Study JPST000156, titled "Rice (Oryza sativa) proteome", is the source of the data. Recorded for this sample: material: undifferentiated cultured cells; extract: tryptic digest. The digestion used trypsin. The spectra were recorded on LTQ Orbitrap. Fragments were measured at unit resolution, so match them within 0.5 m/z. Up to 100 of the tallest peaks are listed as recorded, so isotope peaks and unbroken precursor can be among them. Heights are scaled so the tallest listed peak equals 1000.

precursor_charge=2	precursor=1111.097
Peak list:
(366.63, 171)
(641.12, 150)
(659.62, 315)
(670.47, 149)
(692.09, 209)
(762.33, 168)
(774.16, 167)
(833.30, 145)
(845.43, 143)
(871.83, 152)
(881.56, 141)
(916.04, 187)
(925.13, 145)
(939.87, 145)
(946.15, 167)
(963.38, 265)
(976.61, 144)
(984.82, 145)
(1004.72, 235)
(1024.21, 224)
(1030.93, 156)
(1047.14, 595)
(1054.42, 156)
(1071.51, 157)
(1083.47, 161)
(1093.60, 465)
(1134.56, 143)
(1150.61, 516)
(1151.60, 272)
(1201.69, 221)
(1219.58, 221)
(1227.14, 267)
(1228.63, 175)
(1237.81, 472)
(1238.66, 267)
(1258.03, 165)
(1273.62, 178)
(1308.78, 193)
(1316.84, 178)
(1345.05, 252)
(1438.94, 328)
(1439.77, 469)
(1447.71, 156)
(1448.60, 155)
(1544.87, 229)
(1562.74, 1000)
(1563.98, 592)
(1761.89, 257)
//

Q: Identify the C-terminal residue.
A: It is lysine (K).

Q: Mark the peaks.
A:
- y6, 659.62
- y9 +PID, 984.82
- y10 +S, 1071.51
- y14²⁺, 762.33
- y18²⁺, 976.61
- b7, 845.43
- b10 +SAF, 1150.61
- b11 +S, 1237.81
- b13 +PI, 1447.71
- b14 +D, 1562.74
- b16 +QA, 1761.89
- b16²⁺, 881.56
- b17²⁺ +S, 925.13
- y11-NH3, 1201.69
- y19-H2O²⁺, 1024.21
- b11-H2O, 1219.58
- b14-H2O, 1544.87
- a6, 670.47
- b10 13C, 1151.60
- b11 13C, 1238.66
- b13 13C, 1448.60

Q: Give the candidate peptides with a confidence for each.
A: RLEIEGFSAFSPIDQASLLK, probability 99%

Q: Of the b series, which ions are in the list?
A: b7, b10, b11, b13, b14, b16 and b17.